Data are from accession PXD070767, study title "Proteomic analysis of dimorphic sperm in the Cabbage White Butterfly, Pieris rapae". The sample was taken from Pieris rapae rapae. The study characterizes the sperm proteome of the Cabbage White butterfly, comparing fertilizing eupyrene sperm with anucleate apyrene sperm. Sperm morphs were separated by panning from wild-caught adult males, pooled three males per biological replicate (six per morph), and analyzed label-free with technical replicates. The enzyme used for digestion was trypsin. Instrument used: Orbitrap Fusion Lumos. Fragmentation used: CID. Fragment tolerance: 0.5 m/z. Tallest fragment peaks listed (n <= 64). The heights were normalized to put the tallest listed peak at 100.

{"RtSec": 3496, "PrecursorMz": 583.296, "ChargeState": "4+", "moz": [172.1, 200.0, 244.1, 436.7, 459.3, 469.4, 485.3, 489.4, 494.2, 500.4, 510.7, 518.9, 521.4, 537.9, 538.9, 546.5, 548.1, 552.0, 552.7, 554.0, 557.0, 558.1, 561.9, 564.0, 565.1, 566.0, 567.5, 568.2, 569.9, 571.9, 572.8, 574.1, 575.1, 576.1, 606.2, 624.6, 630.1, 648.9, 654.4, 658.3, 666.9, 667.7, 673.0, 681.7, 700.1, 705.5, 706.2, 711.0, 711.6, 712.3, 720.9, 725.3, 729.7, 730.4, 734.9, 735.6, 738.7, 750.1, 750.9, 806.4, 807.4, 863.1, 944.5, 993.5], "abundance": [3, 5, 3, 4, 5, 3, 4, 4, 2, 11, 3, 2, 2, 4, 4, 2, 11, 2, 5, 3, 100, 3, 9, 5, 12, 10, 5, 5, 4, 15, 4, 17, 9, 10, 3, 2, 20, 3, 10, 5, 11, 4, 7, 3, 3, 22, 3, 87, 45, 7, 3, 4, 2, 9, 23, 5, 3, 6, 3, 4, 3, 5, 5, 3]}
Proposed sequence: (cam)-AADQYLINEHVHIATDHLGR (confidence 65%)
Peaks accounted for:
711.0	y18 3+
734.9	y19 3+
630.1	y16 3+
500.4	y13 3+
576.1	y15 3+
750.1	y13 2+
863.1	y15 2+
944.5	y16 2+
200.0	b2
806.4	y14 2+
172.1	a2
993.5	b17 2+
606.2	b5